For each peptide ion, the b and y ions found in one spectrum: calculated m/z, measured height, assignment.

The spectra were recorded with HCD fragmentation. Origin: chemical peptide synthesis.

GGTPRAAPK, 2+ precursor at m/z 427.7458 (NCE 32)
115.050[0.030](b2) 147.113[0.160](y1) 216.098[0.080](b3) 244.166[0.440](y2) 306.167[0.030](b7^2+) 315.203[0.030](y3) 320.200[0.120](y6^2+) 354.693[0.040](b8^2+) 370.724[0.050](y7^2+) 386.240[0.020](y4)
399.235[0.030](y8^2+) 469.252[0.080](b5) 540.289[0.130](b6) 542.341[0.030](y5) 611.326[1.000](b7) 639.394[0.480](y6) 708.379[0.030](b8) 740.441[0.030](y7)

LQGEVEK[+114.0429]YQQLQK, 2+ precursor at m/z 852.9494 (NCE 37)
147.113[0.210](y1) 242.150[1.000](b2) 275.171[0.170](y2) 299.171[0.380](b3) 388.255[0.270](y3) 516.314[0.370](y4) 644.373[0.380](y5) 807.436[0.520](y6) 1049.574[0.230](y7) 1178.616[0.260](y8)
1463.749[0.190](y11)

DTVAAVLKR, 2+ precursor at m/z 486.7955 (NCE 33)
175.119[0.150](y1) 217.082[0.230](b2) 258.187[0.010](y4^2+) 293.705[0.060](y5^2+) 303.214[0.050](y2) 316.150[0.110](b3) 329.224[0.120](y6^2+) 378.758[0.130](y7^2+) 387.187[0.080](b4) 416.298[0.140](y3)
429.282[0.030](y8^2+) 458.225[0.030](b5) 515.366[0.250](y4) 586.404[0.530](y5) 657.441[1.000](y6) 756.509[0.260](y7)